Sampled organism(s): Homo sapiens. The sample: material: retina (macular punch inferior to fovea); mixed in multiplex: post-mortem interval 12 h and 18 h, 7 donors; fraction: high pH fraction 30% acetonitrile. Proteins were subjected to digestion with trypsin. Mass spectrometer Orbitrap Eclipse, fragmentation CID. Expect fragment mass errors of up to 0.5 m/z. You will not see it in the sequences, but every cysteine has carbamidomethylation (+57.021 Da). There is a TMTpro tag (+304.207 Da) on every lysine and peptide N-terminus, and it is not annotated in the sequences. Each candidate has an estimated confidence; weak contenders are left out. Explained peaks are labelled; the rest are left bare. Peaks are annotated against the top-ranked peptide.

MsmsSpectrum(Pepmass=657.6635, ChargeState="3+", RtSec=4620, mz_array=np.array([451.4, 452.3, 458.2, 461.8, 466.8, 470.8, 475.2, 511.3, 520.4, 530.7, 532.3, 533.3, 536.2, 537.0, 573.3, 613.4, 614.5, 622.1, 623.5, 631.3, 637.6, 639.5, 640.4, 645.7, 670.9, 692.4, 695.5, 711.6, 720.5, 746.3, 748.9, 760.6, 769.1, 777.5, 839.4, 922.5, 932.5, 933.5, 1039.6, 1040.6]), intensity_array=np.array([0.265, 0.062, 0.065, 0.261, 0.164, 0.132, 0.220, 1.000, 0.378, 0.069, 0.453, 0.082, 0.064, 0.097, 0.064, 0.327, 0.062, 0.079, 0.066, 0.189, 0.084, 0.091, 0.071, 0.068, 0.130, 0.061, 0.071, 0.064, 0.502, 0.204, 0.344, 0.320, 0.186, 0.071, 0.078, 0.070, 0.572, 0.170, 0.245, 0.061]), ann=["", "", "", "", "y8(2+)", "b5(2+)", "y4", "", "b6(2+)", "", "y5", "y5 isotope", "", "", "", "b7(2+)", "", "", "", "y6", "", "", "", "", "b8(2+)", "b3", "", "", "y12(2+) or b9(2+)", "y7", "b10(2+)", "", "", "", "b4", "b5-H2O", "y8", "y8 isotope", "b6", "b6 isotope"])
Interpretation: NICFTVWDVGGQDR
Probability: 0.99
PTMs: only the fixed ones
Chemical formula: C80[13C]7H132N22[15N]2O26S
Matched intensity: 58%
Cleavages seen: 8 of 13
Protein match: ADP-ribosylation factor 4 (ARF4, P18085)
Protein positions: 60-73
Neutral mass: 1969.969 Da
Order not shown by the fragments: N1-C3, G11-R14